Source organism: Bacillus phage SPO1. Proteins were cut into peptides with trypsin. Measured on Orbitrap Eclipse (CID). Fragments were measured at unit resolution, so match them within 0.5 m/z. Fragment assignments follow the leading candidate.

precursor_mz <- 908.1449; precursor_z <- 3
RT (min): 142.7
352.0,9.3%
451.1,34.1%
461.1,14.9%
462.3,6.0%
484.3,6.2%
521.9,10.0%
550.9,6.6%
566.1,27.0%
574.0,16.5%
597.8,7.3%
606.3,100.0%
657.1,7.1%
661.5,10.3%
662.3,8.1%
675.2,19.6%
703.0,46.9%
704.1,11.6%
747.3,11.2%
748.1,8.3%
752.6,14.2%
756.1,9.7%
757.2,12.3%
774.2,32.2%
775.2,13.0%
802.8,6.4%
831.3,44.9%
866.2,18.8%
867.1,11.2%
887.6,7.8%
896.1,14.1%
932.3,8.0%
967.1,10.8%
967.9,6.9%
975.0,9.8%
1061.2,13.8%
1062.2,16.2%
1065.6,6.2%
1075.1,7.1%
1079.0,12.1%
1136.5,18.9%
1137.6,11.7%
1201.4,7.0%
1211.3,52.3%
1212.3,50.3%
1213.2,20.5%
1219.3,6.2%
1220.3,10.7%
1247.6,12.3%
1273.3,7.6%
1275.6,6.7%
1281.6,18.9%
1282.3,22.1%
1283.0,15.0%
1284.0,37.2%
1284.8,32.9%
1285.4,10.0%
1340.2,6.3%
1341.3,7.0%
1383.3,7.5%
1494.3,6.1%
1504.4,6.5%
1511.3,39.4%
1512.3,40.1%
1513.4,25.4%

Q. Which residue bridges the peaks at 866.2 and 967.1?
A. It works out to 100.9, which fits threonine (T) (residue mass 101.0).

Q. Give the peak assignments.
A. 352.0 [y3++]; 451.1 [y1]; 461.1 [b2]; 462.3 [b2 isotope]; 484.3 [y5++]; 566.1 [y2]; 574.0 [b3]; 606.3 [y7++]; 657.1 [b4-H2O]; 675.2 [b4]; 703.0 [y3]; 704.1 [y3 isotope]; 747.3 [b12-H2O++]; 752.6 [y9++]; 756.1 [b12++ or b5-H2O]; 774.2 [b5]; 775.2 [b5 isotope]; 802.8 [y10++]; 831.3 [y11++ or b6]; 866.2 [y4]; 867.1 [y4 isotope]; 896.1 [y12++]; 932.3 [b7]; 967.1 [y5]; 967.9 [y5 isotope]; 975.0 [y14++]; 1061.2 [b8]; 1075.1 [y16++]; 1079.0 [b17++]; 1136.5 [b18++]; 1201.4 [b10-H2O]; 1211.3 [y7]; 1212.3 [y7 isotope]; 1219.3 [b10]; 1511.3 [b12]; 1512.3 [b12 isotope]

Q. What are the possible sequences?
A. (tmtpro)-GVLTVGTEGTYEPFTYHDK(tmtpro)
Conf.: confident
Alternative assignments: none

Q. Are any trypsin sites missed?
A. The peptide contains none.

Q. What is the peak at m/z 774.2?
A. m/z 774.2 is assigned as b5, that is, the first 5 residues (GVLTV), charge 1+.

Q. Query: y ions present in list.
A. y1, y2, y3, y4, y5, y7, y9, y10, y12, y14 and y16.